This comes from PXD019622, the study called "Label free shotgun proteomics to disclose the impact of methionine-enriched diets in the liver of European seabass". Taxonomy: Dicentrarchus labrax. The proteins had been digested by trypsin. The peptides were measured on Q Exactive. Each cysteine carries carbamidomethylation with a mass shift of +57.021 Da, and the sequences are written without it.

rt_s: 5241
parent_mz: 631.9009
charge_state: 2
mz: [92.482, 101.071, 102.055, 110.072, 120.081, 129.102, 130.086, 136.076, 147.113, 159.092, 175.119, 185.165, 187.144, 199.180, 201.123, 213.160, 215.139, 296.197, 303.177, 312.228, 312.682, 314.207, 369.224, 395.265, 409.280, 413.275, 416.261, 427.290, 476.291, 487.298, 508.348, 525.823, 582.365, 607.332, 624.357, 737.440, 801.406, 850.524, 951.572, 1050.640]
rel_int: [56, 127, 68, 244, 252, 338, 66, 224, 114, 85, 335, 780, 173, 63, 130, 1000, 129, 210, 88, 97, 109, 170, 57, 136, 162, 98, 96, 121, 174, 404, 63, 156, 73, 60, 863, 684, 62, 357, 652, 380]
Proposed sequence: VLVTLLHALQR
Confidence: very strong, 99%
Could also be: none in contention
Modifications: none; Intensity explained: 84%; Backbone bonds with an ion: 10 of 10; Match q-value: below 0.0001; Order taken from the database: none
Peak labels: {"y1+": 175.12, "y2+": 303.18, "y3+": 416.26, "y4+": 487.30, "y5+": 624.36, "y5++": 312.68, "y6+": 737.44, "y6++": 369.22, "y7+": 850.52, "y8+": 951.57, "y8++": 476.29, "y9+": 1050.64, "y9++": 525.82, "y10++": 582.37, "b2+": 213.16, "b3+": 312.23, "b4+": 413.28, "y5-NH3+": 607.33, "b4-H2O+": 395.27, "b5-H2O+": 508.35, "a2+": 185.17, "internal TL-CO": 187.14, "internal VT": 201.12, "internal TL": 215.14, "internal LVT-H2O": 296.20, "internal LVT": 314.21, "internal LVTL": 427.29, "immonium Q": 101.07, "immonium H": 110.07}